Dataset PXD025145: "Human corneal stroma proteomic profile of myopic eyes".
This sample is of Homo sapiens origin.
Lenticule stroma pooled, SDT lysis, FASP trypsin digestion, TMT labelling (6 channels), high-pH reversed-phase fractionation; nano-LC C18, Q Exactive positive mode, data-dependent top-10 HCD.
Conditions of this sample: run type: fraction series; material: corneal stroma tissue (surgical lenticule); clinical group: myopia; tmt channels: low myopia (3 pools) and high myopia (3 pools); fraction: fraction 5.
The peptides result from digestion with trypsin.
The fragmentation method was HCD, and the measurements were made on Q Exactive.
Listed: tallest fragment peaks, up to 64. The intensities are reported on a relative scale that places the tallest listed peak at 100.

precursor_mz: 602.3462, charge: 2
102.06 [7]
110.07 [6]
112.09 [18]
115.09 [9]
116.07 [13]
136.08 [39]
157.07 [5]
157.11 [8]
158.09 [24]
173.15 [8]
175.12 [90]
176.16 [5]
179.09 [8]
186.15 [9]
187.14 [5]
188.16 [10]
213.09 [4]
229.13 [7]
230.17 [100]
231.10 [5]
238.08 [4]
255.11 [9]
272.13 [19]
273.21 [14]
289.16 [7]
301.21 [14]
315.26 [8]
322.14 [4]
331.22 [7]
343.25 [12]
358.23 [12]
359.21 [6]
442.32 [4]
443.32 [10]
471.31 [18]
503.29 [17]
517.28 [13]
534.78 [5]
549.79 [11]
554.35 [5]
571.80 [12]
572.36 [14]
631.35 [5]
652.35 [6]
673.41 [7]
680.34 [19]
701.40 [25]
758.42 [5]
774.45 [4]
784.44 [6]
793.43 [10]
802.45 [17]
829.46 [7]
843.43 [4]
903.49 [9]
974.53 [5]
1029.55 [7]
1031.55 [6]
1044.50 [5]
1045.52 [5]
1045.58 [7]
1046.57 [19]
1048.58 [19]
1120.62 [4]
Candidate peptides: {"[+229.1629]-AGLTETLNR": "99%"}
Calculated mass: 1202.6822 Da | Precursor mass error: -3.6 ppm | Explained intensity: 55% | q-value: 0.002 | Taxon: Homo sapiens
Peaks accounted for:
102.06 [7] <immonium E>
110.07 [6] <n/a>
112.09 [18] <immonium R-NH3>
115.09 [9] <n/a>
116.07 [13] <n/a>
136.08 [39] <n/a>
157.07 [5] <n/a>
157.11 [8] <y1-H2O>
158.09 [24] <y1-NH3>
173.15 [8] <n/a>
175.12 [90] <y1>
176.16 [5] <n/a>
179.09 [8] <n/a>
186.15 [9] <n/a>
187.14 [5] <n/a>
188.16 [10] <n/a>
213.09 [4] <n/a>
229.13 [7] <n/a>
230.17 [100] <intact tag>
231.10 [5] <n/a>
238.08 [4] <n/a>
255.11 [9] <n/a>
272.13 [19] <y2-NH3>
273.21 [14] <a1>
289.16 [7] <y2>
301.21 [14] <b1>
315.26 [8] <n/a>
322.14 [4] <n/a>
331.22 [7] <n/a>
343.25 [12] <n/a>
358.23 [12] <b2>
359.21 [6] <n/a>
442.32 [4] <n/a>
443.32 [10] <a3>
471.31 [18] <b3>
503.29 [17] <y4>
517.28 [13] <n/a>
534.78 [5] <n/a>
549.79 [11] <n/a>
554.35 [5] <b4-H2O>
571.80 [12] <n/a>
572.36 [14] <b4>
631.35 [5] <n/a>
652.35 [6] <n/a>
673.41 [7] <a5>
680.34 [19] <n/a>
701.40 [25] <b5>
758.42 [5] <n/a>
774.45 [4] <a6>
784.44 [6] <b6-H2O>
793.43 [10] <n/a>
802.45 [17] <b6>
829.46 [7] <n/a>
843.43 [4] <n/a>
903.49 [9] <y8>
974.53 [5] <n/a>
1029.55 [7] <n/a>
1031.55 [6] <n/a>
1044.50 [5] <n/a>
1045.52 [5] <n/a>
1045.58 [7] <n/a>
1046.57 [19] <n/a>
1048.58 [19] <n/a>
1120.62 [4] <n/a>